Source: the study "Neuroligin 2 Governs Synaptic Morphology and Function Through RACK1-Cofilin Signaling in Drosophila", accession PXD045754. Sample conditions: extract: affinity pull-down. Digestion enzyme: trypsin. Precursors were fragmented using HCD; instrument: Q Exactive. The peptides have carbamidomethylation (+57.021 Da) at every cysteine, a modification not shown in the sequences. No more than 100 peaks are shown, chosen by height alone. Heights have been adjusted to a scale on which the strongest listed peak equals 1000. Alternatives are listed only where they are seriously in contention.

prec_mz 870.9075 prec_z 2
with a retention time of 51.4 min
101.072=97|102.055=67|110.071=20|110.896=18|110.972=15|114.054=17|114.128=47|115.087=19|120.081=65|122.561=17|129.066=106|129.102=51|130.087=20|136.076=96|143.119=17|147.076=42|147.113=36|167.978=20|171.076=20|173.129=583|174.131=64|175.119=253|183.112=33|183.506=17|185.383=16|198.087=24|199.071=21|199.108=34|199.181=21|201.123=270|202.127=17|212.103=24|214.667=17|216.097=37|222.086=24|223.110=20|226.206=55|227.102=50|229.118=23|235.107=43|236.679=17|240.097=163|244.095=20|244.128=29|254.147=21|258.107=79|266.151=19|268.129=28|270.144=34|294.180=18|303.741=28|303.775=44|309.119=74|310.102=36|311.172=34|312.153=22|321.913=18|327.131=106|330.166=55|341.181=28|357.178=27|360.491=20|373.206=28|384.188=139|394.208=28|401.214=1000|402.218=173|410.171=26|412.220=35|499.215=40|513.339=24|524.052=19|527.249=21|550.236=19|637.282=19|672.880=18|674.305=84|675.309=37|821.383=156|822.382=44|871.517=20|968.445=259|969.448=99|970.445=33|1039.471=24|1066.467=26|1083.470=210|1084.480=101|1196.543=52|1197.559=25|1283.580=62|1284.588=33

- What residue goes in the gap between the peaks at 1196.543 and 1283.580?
  The distance between the peaks is 87.037, which fits the residue mass of serine (S), 87.032.

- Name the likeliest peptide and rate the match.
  {"TVEQSLN[Deamidated]FFGTDPER": 0.99}

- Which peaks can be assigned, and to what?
  175.119 → y1
401.214 → y3
674.305 → y6
821.383 → y7
968.445 → y8
1083.470 → y9
1196.543 → y10
1283.580 → y11
201.123 → b2
330.166 → b3
384.188 → y3-NH3
499.215 → y4-NH3
183.112 → b2-H2O
312.153 → b3-H2O
527.249 → b5-H2O
173.129 → a2
198.087 → internal QS-H2O
199.108 → internal PE-CO
216.097 → internal QS
227.102 → internal PE
229.118 → internal VE
240.097 → internal EQ-H2O
258.107 → internal EQ
357.178 → internal VEQ
410.171 → internal N[Deamidated]FF
101.072 → immonium Q
102.055 → immonium E
120.081 → immonium F
174.131 → a2 13C
202.127 → b2 13C
402.218 → y3 13C
675.309 → y6 13C
822.382 → y7 13C
969.448 → y8 13C
970.445 → y8 13C2
1084.480 → y9 13C
1284.588 → y11 13C

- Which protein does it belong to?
  Calcium-transporting ATPase sarcoplasmic/endoplasmic reticulum type (SERCA, P22700), residues 8 to 22.

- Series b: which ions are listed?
  b2 and b3.

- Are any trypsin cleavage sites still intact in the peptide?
  Zero missed sites.

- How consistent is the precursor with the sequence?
  Theoretical m/z 870.9074; mass error +0.1 ppm.